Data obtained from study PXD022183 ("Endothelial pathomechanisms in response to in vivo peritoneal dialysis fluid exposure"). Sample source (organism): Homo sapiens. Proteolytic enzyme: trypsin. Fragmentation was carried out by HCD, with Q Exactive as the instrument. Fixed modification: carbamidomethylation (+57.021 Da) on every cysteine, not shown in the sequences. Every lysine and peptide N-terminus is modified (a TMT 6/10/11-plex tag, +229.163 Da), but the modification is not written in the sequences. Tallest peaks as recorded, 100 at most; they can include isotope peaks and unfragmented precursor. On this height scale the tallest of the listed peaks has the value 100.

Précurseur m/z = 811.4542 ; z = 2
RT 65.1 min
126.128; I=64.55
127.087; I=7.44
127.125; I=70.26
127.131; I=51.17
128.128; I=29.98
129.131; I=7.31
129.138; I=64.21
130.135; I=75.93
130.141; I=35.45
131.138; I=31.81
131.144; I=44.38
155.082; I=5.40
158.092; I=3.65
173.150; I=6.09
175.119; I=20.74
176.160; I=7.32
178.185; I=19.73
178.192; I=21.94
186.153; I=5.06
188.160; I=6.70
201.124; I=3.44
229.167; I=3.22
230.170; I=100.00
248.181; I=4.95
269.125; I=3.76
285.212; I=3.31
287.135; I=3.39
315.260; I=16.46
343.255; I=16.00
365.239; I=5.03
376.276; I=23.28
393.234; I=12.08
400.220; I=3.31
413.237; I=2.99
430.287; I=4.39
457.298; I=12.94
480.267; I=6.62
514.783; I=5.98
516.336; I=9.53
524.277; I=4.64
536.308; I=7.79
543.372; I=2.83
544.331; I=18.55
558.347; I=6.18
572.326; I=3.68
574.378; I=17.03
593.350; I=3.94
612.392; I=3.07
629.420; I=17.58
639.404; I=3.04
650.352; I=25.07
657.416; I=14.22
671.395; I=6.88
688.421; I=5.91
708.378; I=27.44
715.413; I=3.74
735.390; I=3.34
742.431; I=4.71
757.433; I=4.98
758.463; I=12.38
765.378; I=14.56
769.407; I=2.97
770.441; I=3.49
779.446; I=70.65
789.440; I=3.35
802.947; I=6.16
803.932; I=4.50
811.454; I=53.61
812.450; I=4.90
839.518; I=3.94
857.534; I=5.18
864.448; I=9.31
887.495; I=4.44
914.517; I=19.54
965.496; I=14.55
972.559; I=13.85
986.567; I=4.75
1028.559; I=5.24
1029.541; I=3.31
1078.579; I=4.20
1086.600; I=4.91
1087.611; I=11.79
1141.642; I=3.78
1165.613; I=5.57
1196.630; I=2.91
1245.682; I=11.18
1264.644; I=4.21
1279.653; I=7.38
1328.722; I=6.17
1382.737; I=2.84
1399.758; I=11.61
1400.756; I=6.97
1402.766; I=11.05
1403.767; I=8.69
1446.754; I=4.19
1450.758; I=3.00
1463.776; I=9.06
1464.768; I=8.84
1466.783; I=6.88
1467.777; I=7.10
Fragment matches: 376.276 y1 +K; 536.308 y2 +C; 650.352 y3 +N; 765.378 y4 +D; 864.448 y5 +V; 965.496 y6 +T; 1078.579 y7 +I; 1165.613 y8 +S; 1279.653 y9 +N; 343.255 b1 +I; 457.298 b2 +N; 544.331 b3 +S; 657.416 b4 +I; 758.463 b5 +T; 857.534 b6 +V; 972.559 b7 +D; 1086.600 b8 +N; 639.404 b4-H2O; 839.518 b6-H2O; 315.260 a1; 516.336 a3; 629.420 a4; 802.947 precursor-NH3(2+); 811.454 precursor(2+); 230.170 cleaved tag; 126.128 tag reporter; 127.125 tag reporter; 127.131 tag reporter; 128.128 tag reporter; 129.131 tag reporter; 129.138 tag reporter; 130.135 tag reporter; 130.141 tag reporter; 131.138 tag reporter; 131.144 tag reporter
Candidates, best first: {"INSITVDNCK": "99%"}
Chemical formula: C63[13C]8H122N16[15N]2O22S
Precursor error: +1.7 ppm
Intensity explained: 64%
Protein match: Adenylyl cyclase-associated protein 1 (CAP1, Q01518)
Organism: Homo sapiens
Neutral mass: 1620.894 Da
Probable co-eluting peptide: M(ox)GTTVATNALLER (2+), giving 175.119 y1; 715.413 y6; 735.390 b5; 887.495 y8; 986.567 y9; 1087.611 y10; 1245.682 y12